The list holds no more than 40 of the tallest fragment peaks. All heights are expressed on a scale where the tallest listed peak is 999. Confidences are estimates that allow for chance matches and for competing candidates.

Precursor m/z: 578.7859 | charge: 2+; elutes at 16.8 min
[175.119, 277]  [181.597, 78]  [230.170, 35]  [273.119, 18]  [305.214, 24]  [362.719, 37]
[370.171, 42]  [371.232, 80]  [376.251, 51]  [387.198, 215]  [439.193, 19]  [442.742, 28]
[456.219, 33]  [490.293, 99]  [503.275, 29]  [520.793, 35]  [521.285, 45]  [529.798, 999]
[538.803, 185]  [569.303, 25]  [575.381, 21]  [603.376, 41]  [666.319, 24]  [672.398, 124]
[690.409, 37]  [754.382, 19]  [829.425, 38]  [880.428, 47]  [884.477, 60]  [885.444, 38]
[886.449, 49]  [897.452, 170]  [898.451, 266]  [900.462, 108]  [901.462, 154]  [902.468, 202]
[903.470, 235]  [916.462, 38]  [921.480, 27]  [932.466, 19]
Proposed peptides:
1. [+304.2071]-ANLS[+79.9663]PDR | 0.98
Chemical formula: C39[13C]7H79N12[15N]2O18P
Monoisotopic mass: 1155.5610 Da
Precursor error: -3.2 ppm
Explained intensity: 50%
Protein match: Zinc finger CCCH domain-containing protein 18 (Zc3h18, Q0P678)
Location: 844-850
Neutral mass: 1155.557 Da
Annotated peaks: prec-H3PO4 2+ (529.80), y1 (175.12), y3 (387.20), b4-H3PO4 (672.40), b2 (490.29), b6-H3PO4 (884.48), b1 (376.25), y3-NH3 (370.17), b3 (603.38), y4-H3PO4 (456.22), y5-H3PO4 (569.30), whole tag (305.21), a3 (575.38), y2-NH3 (273.12)

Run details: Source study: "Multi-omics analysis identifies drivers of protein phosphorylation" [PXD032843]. The sample derives from Mus musculus. The sample: strain: Collaborative Cross strains (mixed in multiplex); material: heart; treatment: fasted 6 hours; extract: Fe-NTA phosphopeptide enrichment; multiplexed samples: male and female mice of 58 Collaborative Cross strains plus pooled reference. Protease used: trypsin. The fragments were produced by HCD.